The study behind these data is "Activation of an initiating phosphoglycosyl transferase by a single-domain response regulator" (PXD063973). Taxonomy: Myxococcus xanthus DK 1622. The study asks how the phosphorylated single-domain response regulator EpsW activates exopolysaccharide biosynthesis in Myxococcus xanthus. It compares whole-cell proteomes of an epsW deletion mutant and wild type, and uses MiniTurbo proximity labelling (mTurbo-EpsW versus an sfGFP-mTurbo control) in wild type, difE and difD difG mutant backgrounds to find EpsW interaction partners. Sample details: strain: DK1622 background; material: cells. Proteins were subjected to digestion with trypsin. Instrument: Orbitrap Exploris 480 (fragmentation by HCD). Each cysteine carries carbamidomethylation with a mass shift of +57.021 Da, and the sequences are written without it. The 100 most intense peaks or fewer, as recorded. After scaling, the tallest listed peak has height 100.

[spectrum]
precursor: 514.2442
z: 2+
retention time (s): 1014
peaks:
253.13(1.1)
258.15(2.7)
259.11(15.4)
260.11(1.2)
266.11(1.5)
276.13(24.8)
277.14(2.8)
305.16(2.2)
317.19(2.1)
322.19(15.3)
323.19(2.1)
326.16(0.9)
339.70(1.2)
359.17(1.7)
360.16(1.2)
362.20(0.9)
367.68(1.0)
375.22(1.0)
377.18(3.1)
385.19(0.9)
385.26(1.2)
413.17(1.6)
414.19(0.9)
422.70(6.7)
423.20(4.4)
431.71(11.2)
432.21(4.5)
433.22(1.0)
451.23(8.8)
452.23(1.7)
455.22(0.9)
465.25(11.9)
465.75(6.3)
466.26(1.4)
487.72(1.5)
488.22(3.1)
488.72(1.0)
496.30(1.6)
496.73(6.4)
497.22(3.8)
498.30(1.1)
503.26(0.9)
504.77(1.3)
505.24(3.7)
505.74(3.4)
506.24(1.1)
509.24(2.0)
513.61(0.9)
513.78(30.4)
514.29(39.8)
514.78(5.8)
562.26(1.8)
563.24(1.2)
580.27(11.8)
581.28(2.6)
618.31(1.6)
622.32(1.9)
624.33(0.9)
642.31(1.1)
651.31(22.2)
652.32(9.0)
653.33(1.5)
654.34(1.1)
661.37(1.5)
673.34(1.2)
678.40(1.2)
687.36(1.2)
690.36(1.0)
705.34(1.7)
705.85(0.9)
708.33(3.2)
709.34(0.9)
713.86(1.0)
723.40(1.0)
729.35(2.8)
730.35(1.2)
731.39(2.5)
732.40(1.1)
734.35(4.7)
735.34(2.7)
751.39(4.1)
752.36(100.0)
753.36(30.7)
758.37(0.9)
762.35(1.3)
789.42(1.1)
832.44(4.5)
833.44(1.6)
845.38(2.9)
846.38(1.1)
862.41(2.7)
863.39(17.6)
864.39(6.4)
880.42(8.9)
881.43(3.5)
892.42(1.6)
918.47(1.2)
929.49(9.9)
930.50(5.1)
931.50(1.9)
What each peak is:
322.19 → y2
451.23 → y3
580.27 → y4
651.31 → y5
326.16 → y5++
752.36 → y6
880.42 → y7
276.13 → b2
377.18 → b3
305.16 → y2-NH3
433.22 → y3-H2O
562.26 → y4-H2O
563.24 → y4-NH3
734.35 → y6-H2O
735.34 → y6-NH3
367.68 → y6-H2O++
862.41 → y7-H2O
863.39 → y7-NH3
431.71 → y7-H2O++
259.11 → b2-NH3
359.17 → b3-H2O
360.16 → b3-NH3
505.24 → p-H2O++
505.74 → p-NH3++
260.11 → b2-NH3 isotope
277.14 → b2 isotope
323.19 → y2 isotope
432.21 → y7-H2O++ isotope
452.23 → y3 isotope
506.24 → p-NH3++ isotope
581.28 → y4 isotope
652.32 → y5 isotope
753.36 → y6 isotope
864.39 → y7-NH3 isotope
881.43 → y7 isotope
Assignment: FQTAEEFR
Reliability: high, 99%
Modifications: none | Theoretical neutral mass: 1026.4771 Da | Mass error: -3.1 ppm | Share of listed intensity explained: 61% | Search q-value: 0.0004 | Stretches of unproven order: F7-R8